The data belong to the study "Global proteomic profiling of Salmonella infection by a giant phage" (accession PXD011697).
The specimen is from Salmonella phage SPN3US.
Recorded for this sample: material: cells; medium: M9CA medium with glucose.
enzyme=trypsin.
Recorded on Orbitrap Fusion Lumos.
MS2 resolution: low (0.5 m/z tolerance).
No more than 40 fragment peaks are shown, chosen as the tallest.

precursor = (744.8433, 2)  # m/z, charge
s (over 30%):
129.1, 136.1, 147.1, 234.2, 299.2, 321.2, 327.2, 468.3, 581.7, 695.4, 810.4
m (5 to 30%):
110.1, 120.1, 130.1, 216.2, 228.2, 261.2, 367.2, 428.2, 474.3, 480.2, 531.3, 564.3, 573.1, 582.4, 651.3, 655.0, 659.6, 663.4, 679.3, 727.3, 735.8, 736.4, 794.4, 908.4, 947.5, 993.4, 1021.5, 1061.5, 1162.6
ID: YYTNHDNIFSSK
Match confidence: 0.99
Modifications: none | Calculated monoisotopic mass: 1487.6681 Da | Error: +2.6 ppm | Explained intensity: 77% | Cleavages seen: 11 of 11 | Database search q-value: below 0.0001 | Protein match: DNA-directed RNA polymerase (SPN3US_0034, G5DEC7) | Position in protein: 123-134 | Organism: Salmonella phage | Order not fixed by the main ion series: none
Labelled peaks:
immonium H	110.1
immonium F	120.1
y1-H2O	129.1
y1	147.1
y2-H2O	216.2
y2	234.2
a2	299.2
y3	321.2
b2	327.2
b3	428.2
y4	468.3
y8++	474.3
y9++	531.3
y5-NH3	564.3
y10++	581.7
a5	651.3
y11++	663.4
b5	679.3
y6	695.4
parent-H2O++	735.8
b6	794.4
y7	810.4
b7	908.4
y8	947.5
a8	993.4
b8	1021.5
y9	1061.5
y10	1162.6